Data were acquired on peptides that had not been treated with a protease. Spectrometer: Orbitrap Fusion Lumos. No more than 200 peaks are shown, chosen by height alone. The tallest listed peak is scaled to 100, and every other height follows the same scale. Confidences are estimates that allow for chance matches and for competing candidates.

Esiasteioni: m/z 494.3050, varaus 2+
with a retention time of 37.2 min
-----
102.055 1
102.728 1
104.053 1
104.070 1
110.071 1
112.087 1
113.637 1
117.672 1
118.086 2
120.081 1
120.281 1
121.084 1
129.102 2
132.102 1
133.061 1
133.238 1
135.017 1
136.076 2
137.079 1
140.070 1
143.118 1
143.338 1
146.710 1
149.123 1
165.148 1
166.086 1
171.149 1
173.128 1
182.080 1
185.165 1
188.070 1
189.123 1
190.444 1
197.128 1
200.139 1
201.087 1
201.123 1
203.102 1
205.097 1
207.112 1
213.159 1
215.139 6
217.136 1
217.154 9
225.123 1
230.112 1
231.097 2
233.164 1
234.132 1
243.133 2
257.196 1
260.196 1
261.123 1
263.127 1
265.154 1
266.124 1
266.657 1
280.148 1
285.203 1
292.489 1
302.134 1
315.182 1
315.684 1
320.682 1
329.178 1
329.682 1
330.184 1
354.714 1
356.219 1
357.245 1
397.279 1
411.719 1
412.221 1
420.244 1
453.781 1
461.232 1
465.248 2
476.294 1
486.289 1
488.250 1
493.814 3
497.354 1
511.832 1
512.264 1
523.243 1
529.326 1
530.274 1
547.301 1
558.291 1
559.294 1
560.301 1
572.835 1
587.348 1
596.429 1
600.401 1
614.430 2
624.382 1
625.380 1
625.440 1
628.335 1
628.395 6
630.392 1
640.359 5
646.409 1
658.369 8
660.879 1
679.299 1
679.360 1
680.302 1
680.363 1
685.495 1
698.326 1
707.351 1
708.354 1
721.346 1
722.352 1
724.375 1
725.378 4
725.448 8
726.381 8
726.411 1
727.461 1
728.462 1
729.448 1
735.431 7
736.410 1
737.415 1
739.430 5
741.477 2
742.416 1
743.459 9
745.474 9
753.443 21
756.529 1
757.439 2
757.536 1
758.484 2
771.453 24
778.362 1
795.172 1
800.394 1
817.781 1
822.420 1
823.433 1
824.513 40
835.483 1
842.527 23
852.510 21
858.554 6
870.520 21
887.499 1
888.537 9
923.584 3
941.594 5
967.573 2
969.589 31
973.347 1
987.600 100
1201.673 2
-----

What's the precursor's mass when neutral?
986.595 Da [(m/z − 1.00728) × 2].

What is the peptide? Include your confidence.
1) ELMRKIVV (confident, 99%)

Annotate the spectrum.
- 987.600: prec
- 771.453: b6
- 842.527: a7
- 870.520: b7
- 753.443: b6-H2O
- 852.510: b7-H2O
- 743.459: a6
- 217.154: y2
- 745.474: y6
- 658.369: b5
- 215.139: a2
- 858.554: y7
- 640.359: b5-H2O
- 243.133: b2
- 118.086: y1
- 614.430: y5
- 512.264: b4-H2O
- 497.354: RKIV internal
- 530.274: b4
- 225.123: b2-H2O
- 529.326: LMRK internal
- 320.682: b5-H2O^2+
- 102.055: a1
- 104.053: Imm-M
- 112.087: Imm-R-NH3

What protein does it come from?
Cadherin-23 (CDH23, Q9H251), residues 851 to 858.

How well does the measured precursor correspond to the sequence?
Using the theoretical m/z of 494.3046, one obtains an error of +0.8 ppm.

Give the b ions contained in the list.
b2, b4, b5, b6 and b7.

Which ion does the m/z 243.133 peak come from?
The signal at m/z 243.133 corresponds to b2, namely the first 2 residues (EL), charge 1+.